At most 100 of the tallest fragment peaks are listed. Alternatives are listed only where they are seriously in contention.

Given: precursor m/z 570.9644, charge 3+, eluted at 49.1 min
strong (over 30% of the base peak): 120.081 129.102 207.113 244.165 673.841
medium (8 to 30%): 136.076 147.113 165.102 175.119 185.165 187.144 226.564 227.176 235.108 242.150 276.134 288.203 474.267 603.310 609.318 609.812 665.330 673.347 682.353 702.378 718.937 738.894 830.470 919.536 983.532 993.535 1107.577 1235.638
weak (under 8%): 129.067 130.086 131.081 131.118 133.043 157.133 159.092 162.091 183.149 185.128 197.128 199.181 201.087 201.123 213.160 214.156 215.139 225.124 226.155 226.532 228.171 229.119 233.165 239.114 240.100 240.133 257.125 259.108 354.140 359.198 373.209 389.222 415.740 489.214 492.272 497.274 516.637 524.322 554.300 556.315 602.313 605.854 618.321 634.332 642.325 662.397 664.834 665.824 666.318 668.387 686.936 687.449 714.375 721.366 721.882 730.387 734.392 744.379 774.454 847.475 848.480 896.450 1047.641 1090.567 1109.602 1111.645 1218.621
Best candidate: SFIQQNYKVEGELR
How sure: 0.99
PTMs: none
Elemental formula: C76H119N21O24
Calculated mass: 1709.8737 Da
Precursor error: -1.4 ppm
Explained intensity: 52%
From protein: Small ribosomal subunit protein uS13 (rpsM, H9UD72)
Taxon: Fervidobacterium pennivorans
Peptide ends: one end was not made by the enzyme
Peak identities:
120.081 → immonium F
136.076 → immonium Y
175.119 → y1
201.123 → int(VE-28)
207.113 → a2
214.156 → int(IQ-28)
228.171 → int(KV)
229.119 → int(VE)
235.108 → b2
242.150 → int(IQ)
257.125 → int(QQ)
288.203 → y2
415.740 → y7^2
474.267 → y4
497.274 → y8^2
603.310 → y5
609.318 → y10-18^2
609.812 → y10-17^2
618.321 → y10^2
673.347 → y11-18^2
673.841 → y11-17^2
682.353 → y11^2
702.378 → y6
730.387 → y12-17^2
738.894 → y12^2
830.470 → y7
993.535 → y8
1090.567 → b9-18
1107.577 → y9
1218.621 → y10-17
1235.638 → y10

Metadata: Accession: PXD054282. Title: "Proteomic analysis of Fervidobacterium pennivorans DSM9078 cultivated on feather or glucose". This one is from Fervidobacterium pennivorans DSM 9078. Conditions of this sample: strain: DSM 9078; genome: CP003260. Digest: trypsin. Recorded on Orbitrap Exploris 480.